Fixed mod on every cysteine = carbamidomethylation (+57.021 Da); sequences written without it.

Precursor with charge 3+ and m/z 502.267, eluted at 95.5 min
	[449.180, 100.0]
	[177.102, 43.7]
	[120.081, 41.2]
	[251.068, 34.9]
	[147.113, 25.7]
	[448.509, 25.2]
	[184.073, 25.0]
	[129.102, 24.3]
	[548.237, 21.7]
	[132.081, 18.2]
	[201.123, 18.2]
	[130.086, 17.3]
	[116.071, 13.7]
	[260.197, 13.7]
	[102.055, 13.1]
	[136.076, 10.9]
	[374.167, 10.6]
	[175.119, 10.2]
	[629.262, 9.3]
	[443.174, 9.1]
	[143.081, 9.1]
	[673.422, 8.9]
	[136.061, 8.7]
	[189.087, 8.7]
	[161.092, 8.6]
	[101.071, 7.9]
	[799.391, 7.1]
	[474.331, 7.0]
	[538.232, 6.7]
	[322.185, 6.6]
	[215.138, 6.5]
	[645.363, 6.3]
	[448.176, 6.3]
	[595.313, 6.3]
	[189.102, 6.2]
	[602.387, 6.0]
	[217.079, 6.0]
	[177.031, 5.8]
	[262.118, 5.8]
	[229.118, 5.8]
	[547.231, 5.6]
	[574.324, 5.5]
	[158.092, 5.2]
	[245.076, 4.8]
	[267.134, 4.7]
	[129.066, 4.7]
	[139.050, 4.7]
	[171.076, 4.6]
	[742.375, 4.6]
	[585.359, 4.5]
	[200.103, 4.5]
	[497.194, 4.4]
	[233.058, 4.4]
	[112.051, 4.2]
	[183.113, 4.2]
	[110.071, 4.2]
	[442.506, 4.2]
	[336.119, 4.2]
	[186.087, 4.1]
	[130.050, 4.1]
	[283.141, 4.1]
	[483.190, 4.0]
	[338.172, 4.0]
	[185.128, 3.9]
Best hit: STNALTDEAQTLLK [secure, 99%]
Elemental formula: C63H109N17O25
Share of listed intensity explained: 22%
Bonds covered: 7 of 13
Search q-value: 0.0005
Protein match: ATP synthase subunit alpha, chloroplastic (atpA, P56294)
Measured neutral mass: 1503.779 Da
Order taken from the database: S1-T2, N3-A4, L5-E8, T11-L12
Annotated peaks: 147.113 is y1+ | 260.197 is y2+ | 474.331 is y4+ | 602.387 is y5+ | 673.422 is y6+ | 189.087 is b2+ | 374.167 is b4+ | 129.102 is y1-H2O+ | 130.086 is y1-NH3+ | 585.359 is y5-NH3+ | 171.076 is b2-H2O+ | 161.092 is a2+ | 101.071 is imm(Q) | 102.055 is imm(E)

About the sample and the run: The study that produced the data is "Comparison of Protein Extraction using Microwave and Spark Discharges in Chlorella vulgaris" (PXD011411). Species: Chlorella vulgaris. The sample: material: whole cells; treatment: spark discharge; extract: pellet; time: directly processed. Proteolysis was carried out with trypsin. Instrument: Q Exactive (fragmentation by HCD).